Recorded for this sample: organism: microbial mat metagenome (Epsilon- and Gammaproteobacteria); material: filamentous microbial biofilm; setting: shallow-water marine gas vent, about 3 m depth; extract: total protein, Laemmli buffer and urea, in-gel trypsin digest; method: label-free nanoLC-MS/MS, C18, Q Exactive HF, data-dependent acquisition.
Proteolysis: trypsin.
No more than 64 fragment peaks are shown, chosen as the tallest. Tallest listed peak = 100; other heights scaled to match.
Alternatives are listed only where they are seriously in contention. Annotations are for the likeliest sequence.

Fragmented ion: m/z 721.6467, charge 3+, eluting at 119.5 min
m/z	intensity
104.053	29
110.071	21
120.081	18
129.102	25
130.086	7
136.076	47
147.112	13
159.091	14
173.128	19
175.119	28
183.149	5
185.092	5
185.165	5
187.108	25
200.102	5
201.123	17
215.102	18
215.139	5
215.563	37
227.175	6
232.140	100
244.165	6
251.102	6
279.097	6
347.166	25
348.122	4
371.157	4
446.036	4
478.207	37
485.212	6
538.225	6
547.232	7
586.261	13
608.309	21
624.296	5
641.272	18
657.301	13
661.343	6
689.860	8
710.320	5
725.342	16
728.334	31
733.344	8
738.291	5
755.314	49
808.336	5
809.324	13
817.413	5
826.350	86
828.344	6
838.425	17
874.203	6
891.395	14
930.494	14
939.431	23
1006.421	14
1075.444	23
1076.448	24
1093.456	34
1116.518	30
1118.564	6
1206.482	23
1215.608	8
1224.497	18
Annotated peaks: imm M (104.053), imm H (110.071), imm F (120.081), imm Y (136.076), y1 (175.119), y2 (232.140), YD-28 internal (251.102), YD internal (279.097), y3 (347.166), y4 (478.207), b4 (485.212), b10-18(2+) (538.225), b10(2+) (547.232), b5 (586.261), y5 (641.272), b6 (657.301), b7-18 (710.320), b7 (728.334), y6-17 (738.291), y6 (755.314), y7-17 (809.324), y7 (826.350), b8 (891.395), y8 (939.431), b9 (1006.421), b10-18 (1075.444), b10-18 13C (1076.448), b10 (1093.456), b11-18 (1206.482), b11 (1224.497)
Best match: AFEHTAAYDSMIANYMN[+0.9840]GR
Confidence: 99%
Other possibilities: -
Mods: deamidation on N17
Calculated monoisotopic mass: 2161.9197 Da
Intensity explained: 66%
Cleavages seen: 15 of 18
Measured neutral mass: 2161.918 Da
Stretches of unproven order: A1-H4